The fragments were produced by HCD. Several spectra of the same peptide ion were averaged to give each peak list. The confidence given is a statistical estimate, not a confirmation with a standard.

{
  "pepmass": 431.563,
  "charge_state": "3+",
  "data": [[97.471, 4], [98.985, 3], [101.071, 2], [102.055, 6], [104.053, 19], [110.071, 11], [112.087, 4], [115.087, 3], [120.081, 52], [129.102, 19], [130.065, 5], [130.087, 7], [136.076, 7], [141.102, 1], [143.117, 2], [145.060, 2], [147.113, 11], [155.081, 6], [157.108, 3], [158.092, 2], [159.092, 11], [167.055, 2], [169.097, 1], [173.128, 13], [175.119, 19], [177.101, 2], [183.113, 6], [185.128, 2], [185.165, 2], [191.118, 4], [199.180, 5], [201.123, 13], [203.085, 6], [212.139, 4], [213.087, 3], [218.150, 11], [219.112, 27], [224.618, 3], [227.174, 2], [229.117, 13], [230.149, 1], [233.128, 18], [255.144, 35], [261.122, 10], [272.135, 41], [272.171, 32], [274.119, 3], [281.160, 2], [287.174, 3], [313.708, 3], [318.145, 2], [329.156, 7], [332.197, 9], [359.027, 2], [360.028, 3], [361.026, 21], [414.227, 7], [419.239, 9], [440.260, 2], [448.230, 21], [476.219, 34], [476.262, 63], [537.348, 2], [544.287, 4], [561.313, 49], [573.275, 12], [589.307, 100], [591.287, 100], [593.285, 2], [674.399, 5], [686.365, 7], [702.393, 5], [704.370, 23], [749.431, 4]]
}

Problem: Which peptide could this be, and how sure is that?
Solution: {"RN(deam)GFLLDGFPR": "99%"}

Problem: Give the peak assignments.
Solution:
- 175.119: y1
- 272.171: y2
- 419.239: y3
- 476.262: y4
- 591.287: y5
- 704.370: y6
- 272.135: b2
- 329.156: b3
- 589.307: b5
- 702.393: b6
- 157.108: y1-H2O
- 158.092: y1-NH3
- 255.144: y2-NH3
- 573.275: y5-H2O
- 686.365: y6-H2O
- 561.313: a5
- 674.399: a6
- 199.180: internal LL-CO
- 201.123: internal LD-CO
- 227.174: internal LL
- 229.117: internal LD
- 112.087: imm R-NH3
- 120.081: imm F

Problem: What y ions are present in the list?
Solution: y1, y2, y3, y4, y5 and y6.

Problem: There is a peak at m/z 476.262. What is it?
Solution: That peak, m/z 476.262, is y4: the last 4 residues (GFPR), charge 1+.

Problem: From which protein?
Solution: Adenylate kinase (adk, P69441), residues 78 to 88.

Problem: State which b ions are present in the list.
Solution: b2, b3, b5 and b6.